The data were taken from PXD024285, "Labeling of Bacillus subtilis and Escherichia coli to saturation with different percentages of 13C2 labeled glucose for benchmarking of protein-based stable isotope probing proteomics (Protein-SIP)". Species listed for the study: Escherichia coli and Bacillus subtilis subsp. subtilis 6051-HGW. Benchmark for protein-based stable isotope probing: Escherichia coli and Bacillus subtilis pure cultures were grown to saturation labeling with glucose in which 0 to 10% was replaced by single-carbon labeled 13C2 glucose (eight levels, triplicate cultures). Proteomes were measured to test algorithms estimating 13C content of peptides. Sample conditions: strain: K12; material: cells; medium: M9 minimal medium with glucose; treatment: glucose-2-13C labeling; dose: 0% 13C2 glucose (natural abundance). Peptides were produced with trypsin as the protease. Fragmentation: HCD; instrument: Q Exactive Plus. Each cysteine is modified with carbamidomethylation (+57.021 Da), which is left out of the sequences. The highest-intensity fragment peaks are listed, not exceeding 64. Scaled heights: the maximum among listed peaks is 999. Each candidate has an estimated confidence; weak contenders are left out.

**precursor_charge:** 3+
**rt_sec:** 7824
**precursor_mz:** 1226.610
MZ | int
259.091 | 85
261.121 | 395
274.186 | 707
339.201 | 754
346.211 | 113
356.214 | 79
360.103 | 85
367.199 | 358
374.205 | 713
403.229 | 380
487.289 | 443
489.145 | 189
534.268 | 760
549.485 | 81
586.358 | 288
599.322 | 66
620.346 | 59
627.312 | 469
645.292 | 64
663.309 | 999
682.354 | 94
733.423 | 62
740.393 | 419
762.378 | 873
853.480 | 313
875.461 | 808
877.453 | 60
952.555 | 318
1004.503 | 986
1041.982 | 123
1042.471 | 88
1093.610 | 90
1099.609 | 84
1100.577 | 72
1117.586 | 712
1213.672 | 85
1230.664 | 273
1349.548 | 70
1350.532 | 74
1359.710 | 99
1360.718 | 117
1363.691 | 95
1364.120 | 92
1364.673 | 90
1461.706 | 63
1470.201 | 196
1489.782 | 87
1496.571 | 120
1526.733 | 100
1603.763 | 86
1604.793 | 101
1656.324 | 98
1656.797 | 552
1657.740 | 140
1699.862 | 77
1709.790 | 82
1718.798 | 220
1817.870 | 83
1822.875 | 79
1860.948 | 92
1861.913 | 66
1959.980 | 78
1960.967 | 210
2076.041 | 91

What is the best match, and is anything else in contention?
- [Gln->pyro-Glu]-QVGVPYIIVFLNKCDMVDDEELLELVEMEVR, probability 99%

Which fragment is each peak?
663.309: y5
1004.503: y8
762.378: y6
875.461: y7
534.268: y4
339.201: a4
374.205: internal PYI
1117.586: y9
274.186: y2
627.312: b6
487.289: internal PYII
740.393: b7
261.121: internal PY
403.229: y3
367.199: b4
952.555: b9
853.480: b8
586.358: internal PYIIV
1230.664: y10
1718.798: y14
489.145: internal DDEE
1360.718: y11 isotope
1359.710: y11
1656.324: y27^2+
1860.948: b16
1603.763: y13
259.091: internal EE
360.103: internal DDE
1099.609: b10
1817.870: y15
356.214: internal ELL
1959.980: b17
1100.577: y9-NH3
645.292: y5-H2O
733.423: internal PYIIVF